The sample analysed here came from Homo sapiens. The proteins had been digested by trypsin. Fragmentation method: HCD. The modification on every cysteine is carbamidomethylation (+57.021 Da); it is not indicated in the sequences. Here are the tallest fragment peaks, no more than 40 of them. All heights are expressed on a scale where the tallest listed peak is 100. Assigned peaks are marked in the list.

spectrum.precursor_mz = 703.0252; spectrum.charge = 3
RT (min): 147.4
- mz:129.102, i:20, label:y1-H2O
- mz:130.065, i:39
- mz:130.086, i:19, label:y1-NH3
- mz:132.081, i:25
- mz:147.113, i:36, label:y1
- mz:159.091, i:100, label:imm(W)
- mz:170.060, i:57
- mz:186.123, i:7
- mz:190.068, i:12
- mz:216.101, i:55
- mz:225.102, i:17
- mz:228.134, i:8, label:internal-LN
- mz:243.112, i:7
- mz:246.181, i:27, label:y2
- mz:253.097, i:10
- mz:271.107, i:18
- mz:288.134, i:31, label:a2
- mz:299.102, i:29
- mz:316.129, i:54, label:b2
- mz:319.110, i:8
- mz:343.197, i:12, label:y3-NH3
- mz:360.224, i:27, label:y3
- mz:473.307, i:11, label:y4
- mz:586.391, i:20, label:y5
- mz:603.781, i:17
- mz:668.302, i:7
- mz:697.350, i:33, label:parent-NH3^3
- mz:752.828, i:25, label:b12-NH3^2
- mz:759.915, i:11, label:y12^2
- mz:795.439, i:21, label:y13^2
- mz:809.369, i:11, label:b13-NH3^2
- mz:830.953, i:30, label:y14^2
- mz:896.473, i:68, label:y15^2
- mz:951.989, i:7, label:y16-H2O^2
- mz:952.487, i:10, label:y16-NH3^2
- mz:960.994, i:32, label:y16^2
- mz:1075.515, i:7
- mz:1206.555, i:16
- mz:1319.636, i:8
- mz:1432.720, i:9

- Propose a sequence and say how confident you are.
  WEMAAQLREYQDLLNVK, 99%

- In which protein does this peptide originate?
  Neurofilament heavy polypeptide (NEFH, P12036), residues 376 to 392.

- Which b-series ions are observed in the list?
  b2.